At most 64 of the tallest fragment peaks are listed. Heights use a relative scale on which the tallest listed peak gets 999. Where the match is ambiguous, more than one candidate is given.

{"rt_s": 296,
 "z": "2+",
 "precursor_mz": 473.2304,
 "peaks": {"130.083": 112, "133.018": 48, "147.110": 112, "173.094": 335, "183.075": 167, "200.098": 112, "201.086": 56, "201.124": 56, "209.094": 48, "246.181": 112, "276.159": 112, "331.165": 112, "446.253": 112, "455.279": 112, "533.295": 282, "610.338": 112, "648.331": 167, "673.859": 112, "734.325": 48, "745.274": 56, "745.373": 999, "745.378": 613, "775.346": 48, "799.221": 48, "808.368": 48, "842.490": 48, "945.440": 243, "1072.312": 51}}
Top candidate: EAPDSAEVK
Probability correct: 99%
Modified residues: none
Chemical formula: C39H64N10O17
Theoretical neutral mass: 944.4451 Da
Share of listed intensity explained: 50%
Measured neutral mass: 944.446 Da
Residues whose order the peaks leave open: E1-A2, A6-E7, V8-K9
Marked peaks:
m/z 246.181: y(2)
m/z 446.253: y(4)
m/z 533.295: y(5)
m/z 648.331: y(6)
m/z 745.373: y(7)
m/z 201.086: b(2)
m/z 183.075: b(2)-18
m/z 173.094: a(2)

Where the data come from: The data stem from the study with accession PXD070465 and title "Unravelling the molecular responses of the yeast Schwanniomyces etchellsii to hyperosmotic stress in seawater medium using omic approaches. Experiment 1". Sample conditions: organism: Schwanniomyces etchellsii; strain: CECT 11406; material: yeast cells. Digested with trypsin. Spectrometer: TripleTOF 6600+.